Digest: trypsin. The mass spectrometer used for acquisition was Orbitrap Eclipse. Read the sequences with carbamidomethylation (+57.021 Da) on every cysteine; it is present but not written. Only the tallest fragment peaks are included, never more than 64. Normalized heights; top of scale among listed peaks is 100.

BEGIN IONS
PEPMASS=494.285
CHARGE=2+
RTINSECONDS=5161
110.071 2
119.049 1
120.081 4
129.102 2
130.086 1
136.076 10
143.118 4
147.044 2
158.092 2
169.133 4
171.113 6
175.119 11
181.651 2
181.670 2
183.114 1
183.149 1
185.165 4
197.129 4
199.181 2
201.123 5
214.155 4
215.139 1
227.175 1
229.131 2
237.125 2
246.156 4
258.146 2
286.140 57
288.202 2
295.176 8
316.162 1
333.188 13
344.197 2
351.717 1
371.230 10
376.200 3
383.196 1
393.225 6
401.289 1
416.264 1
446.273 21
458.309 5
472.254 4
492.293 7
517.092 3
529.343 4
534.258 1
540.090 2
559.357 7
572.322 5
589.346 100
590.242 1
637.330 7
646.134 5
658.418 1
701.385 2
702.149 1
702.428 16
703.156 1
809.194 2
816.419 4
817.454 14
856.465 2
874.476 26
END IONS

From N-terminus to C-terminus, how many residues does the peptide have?
9 amino acid residues.

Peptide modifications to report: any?
Negative.

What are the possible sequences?
LGDLPVFAR
ID confidence: confident

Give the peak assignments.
{"imm(F)": 120.081, "a2+": 143.118, "y1-NH3+": 158.092, "int(PV-CO)": 169.133, "b2+": 171.113, "y1+": 175.119, "int(PV)": 197.129, "y2-NH3+": 229.131, "y2+": 246.156, "a3+": 258.146, "b3+": 286.140, "y5++": 295.176, "int(PVF)": 344.197, "y6++": 351.717, "y3-NH3+": 376.200, "y3+": 393.225, "y4+": 492.293, "y5-NH3+": 572.322, "y5+": 589.346, "y6+": 702.428, "y7+": 817.454, "y8-H2O+": 856.465, "y8+": 874.476}
Probably mixed in: SSITYIDGDAGILR, charge 3, m/z 494.26; its peaks: y2+ 288.202, y3+ 401.289, y4+ 458.309, y5+ 529.343, y8+ 816.419